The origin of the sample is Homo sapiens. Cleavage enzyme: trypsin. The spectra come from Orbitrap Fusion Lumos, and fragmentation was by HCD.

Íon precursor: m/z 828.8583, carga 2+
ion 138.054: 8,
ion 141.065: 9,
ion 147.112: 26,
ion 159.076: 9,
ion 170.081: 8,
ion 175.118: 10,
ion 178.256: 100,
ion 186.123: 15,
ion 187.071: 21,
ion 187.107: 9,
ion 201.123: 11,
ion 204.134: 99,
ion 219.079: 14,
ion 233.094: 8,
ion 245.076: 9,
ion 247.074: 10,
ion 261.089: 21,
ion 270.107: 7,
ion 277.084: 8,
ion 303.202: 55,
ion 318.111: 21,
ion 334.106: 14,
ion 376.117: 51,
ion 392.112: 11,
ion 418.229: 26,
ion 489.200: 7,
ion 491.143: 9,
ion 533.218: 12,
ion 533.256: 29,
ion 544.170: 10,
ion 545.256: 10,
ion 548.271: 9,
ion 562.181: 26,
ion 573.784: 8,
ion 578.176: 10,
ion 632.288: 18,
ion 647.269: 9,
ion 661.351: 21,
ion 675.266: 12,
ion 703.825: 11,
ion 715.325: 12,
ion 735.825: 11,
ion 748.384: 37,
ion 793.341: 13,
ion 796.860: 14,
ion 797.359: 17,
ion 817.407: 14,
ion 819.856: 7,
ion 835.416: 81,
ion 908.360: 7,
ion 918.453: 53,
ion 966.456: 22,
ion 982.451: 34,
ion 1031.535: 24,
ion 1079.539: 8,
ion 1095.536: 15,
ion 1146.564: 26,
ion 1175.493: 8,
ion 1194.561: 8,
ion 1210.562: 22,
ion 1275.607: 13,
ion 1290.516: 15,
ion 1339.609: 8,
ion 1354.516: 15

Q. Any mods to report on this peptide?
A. Yes, the peptide carries oxidation on M7.

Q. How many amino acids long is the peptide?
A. 15 residues long.

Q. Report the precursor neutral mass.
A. 1655.702 Da, calculated as (m/z − 1.00728) × 2.

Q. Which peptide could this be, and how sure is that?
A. ADMEDLM(+15.99)SSKDDVGK
Match confidence: 99%

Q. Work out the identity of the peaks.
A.
204.13	y2
835.42	y8
303.20	y3
918.45	y9-CH4SO
376.12	internal DME
748.38	y7
982.45	y9
533.26	y5
418.23	y4
562.18	b5
147.11	y1
1146.56	y11-CH4SO
1031.54	y10-CH4SO
1210.56	y11
661.35	y6
261.09	internal ME
318.11	b3
187.07	b2
797.36	precursor-CH4SO^2+ isotope
1354.52	b12
1095.54	y10
1290.52	b12-CH4SO
186.12	y2-H2O
796.86	precursor-CH4SO^2+
219.08	internal DM-CO
817.41	y8-H2O
1275.61	y12-CH4SO
793.34	y14^2+
675.27	b6
735.83	y13^2+
703.83	y13-CH4SO^2+
544.17	b5-H2O
247.07	internal DM
647.27	a6
491.14	internal DMED
548.27	y10^2+
187.11	y2-NH3
245.08	internal ED
159.08	a2
233.09	internal ME-CO
1175.49	b11-CH4SO
1339.61	y12
819.86	precursor-H2O^2+
489.20	internal MEDL